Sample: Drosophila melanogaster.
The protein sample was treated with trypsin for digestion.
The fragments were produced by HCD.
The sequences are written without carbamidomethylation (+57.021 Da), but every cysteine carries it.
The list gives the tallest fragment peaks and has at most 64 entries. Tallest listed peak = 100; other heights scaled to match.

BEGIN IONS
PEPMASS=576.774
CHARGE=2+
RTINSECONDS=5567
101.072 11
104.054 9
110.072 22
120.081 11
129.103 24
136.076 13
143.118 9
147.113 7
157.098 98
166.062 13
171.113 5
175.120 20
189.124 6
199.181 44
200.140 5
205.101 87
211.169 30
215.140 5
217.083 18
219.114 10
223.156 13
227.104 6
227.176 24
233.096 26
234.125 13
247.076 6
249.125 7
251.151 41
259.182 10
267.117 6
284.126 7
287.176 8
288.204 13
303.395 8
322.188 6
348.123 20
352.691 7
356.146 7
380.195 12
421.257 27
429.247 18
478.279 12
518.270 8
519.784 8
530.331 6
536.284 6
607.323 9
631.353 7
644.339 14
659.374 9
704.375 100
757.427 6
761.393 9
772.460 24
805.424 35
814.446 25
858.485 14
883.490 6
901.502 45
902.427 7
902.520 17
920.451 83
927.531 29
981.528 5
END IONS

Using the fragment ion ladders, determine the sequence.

Neutral precursor mass: 1151.533 Da, from m/z 576.774 at charge 2+.

y series read C-terminus first; origin at water plus a proton (19.018):
y1 175.120: +156.102 = R
y2 322.188: +147.068 = F
y3 421.257: +99.069 = V
y4 536.284: +115.027 = D
y5 607.323: +71.039 = A
y6 704.375: +97.052 = P
y7 805.424: +101.049 = T
y8 920.451: +115.027 = D
Subtract the last y ion from the whole peptide (MH+): 232.09 = a gap that fits M + T (order open)

Starting from a proton (1.007), the b series reads from the N-terminus:
b2 233.096: +232.089 = a gap that fits M + T (order open)
b3 348.123: +115.027 = D

Reading, N- to C-terminus: {232.089}DTPADVFR (unresolved stretches are given as masses).

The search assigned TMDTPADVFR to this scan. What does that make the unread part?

232.089 Da is TM, whose residues add up to 232.088.
Its calculated mass is 1151.528 Da, and the precursor gives 1151.533.

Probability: 99%
Matched peaks: 175.120 = y1 +R | 322.188 = y2 +F | 421.257 = y3 +V | 536.284 = y4 +D | 607.323 = y5 +A | 704.375 = y6 +P | 352.691 = y6++ | 805.424 = y7 +T | 920.451 = y8 +D | 233.096 = b2 +TM | 348.123 = b3 +D | 518.270 = y4-H2O | 205.101 = a2 | 284.126 = PAD internal | 104.054 = imm. M | 120.081 = imm. F